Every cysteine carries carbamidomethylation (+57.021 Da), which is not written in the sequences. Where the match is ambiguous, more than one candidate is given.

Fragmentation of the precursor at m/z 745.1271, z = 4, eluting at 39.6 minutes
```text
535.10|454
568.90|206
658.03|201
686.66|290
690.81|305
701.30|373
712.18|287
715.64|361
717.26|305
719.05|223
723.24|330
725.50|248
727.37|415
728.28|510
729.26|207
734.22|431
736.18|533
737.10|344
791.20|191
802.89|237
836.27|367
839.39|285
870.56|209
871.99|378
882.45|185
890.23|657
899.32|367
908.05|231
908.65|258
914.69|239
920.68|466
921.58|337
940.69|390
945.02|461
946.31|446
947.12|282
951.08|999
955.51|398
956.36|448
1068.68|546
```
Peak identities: nothing assigned
Interpretation: unknown
Neutral mass: 2976.479 Da

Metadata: Digestion enzyme: trypsin. Fragmentation by CID; spectra measured on LTQ Orbitrap Elite. Fragment masses are of low resolution, good to about 0.5 m/z.